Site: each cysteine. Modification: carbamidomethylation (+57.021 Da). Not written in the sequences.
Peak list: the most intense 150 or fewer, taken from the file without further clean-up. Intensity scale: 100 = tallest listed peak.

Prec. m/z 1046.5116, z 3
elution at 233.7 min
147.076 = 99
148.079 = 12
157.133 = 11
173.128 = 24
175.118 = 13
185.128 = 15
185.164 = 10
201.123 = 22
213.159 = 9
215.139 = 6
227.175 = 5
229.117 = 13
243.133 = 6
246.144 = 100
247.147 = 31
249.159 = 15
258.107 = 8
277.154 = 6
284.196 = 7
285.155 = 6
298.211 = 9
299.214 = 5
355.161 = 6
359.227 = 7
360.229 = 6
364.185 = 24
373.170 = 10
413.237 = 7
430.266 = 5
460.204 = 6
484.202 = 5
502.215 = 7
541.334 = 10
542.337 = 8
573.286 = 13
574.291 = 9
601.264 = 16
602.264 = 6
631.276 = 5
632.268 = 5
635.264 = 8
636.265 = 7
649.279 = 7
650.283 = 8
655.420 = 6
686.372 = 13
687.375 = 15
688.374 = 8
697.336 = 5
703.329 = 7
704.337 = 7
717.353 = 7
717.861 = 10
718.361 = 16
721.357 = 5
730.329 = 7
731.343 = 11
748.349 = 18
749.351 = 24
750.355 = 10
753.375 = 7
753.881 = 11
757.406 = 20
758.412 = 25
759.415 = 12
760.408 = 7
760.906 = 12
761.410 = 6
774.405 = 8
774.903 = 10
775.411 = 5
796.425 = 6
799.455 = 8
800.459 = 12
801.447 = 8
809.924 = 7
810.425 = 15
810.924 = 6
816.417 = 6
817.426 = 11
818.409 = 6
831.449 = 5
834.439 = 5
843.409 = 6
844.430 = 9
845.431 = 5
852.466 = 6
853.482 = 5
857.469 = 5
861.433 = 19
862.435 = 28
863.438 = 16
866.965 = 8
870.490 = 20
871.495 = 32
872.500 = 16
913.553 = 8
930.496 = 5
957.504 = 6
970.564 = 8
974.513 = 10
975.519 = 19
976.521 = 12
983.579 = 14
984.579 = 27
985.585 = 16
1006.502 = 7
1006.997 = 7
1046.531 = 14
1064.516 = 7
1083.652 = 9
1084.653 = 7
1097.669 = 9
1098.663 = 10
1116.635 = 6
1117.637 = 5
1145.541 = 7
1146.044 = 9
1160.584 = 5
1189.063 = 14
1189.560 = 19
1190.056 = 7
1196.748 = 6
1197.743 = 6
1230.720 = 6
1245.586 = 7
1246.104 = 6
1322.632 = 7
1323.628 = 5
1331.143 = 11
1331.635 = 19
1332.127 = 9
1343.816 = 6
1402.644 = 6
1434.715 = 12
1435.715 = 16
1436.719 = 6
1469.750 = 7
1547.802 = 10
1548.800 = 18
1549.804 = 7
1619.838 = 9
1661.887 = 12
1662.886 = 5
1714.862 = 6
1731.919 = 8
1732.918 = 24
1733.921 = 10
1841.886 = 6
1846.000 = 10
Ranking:
  SIYIGNLSYDAVQEDLEEVFREYGTVK, probability 90%
Mods: none
Chemical formula: C141H213N33O48
Theoretical neutral mass: 3136.5241 Da
Bonds covered: 10 of 26
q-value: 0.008
Residues the ladder does not order: S1-I2, G5-N6, Y9-D10, A11-V12, Q13-D15, L16-F20, R21-K27
Assigned peaks: 852.466 -> y7 | 1469.750 -> y12 | 1841.886 -> y15 +QED | 1006.502 -> y17++ +AV | 1145.541 -> y19++ +YD | 1189.063 -> y20++ +S | 1245.586 -> y21++ +L | 1331.143 -> y23++ +GN | 201.123 -> b2 +SI | 364.185 -> b3 +Y | 834.439 -> y7-H2O | 1322.632 -> y23-NH3++ | 173.128 -> a2 | 1006.997 -> y17++ iso1 | 1146.044 -> y19++ iso1 | 1189.560 -> y20++ iso1 | 1190.056 -> y20++ iso2 | 1331.635 -> y23++ iso1 | 1332.127 -> y23++ iso2
Likely co-fragmented peptide: LGSDEFVLLSEKDILAIVQ, 2+, precursor 1045.08. Ions: 147.076 -> y1 | 246.144 -> y2 | 359.227 -> y3 | 373.170 -> b4 | 430.266 -> y4 | 502.215 -> b5 | 649.279 -> b6 | 748.349 -> b7 | 861.433 -> b8 | 974.513 -> b9

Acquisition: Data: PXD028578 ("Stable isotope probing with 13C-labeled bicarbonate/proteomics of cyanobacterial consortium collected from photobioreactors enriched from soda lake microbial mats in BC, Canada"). Cell pellets lysed in SDT buffer with bead beating and heating; FASP tryptic digestion; nanoLC on 50 cm PepMap C18 column, 260 min gradient, Q Exactive Plus Orbitrap; 13C/12C of peptides by Calis-p. Sample conditions: organism: cyanobacterial consortium (Candidatus Phormidium alkaliphilum with heterotrophic bacteria); material: cell pellet; treatment: 13C-bicarbonate (2% 13C); setting: stirred photobioreactor, 16:8 h light:dark. The proteins were cleaved with trypsin. Fragmentation: HCD.